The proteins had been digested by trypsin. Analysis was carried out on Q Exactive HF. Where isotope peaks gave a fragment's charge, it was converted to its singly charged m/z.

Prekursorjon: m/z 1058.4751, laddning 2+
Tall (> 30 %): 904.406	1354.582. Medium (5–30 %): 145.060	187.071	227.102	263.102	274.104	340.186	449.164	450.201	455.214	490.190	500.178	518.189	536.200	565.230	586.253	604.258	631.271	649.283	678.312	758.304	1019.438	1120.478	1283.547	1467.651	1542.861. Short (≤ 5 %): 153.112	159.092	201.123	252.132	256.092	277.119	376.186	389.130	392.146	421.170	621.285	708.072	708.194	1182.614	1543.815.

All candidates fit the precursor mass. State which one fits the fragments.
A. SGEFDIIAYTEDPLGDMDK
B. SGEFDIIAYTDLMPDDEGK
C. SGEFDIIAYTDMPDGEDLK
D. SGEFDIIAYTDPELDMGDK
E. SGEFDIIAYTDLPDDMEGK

D
The counts of b and y ions that match are 12 for A, 11 for B, 11 for C, 14 for D and 11 for E.

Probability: 0.99
Ions assigned: b2 at 145.06 | GE internal at 187.07 | PE internal at 227.10 | b3-H2O at 256.09 | FD internal at 263.10 | b3 at 274.10 | EF internal at 277.12 | PEL internal at 340.19 | FDI internal at 376.19 | EFD internal at 392.15 | b4 at 421.17 | GEFD internal at 449.16 | y4 at 450.20 | DPEL internal at 455.21 | b5-H2O at 518.19 | b5 at 536.20 | y5 at 565.23 | PELDM internal at 586.25 | a6 at 621.29 | b6-H2O at 631.27 | b6 at 649.28 | y6 at 678.31 | y8 at 904.41 | y9 at 1019.44 | y10 at 1120.48 | y11 at 1283.55 | y12 at 1354.58 | y13 at 1467.65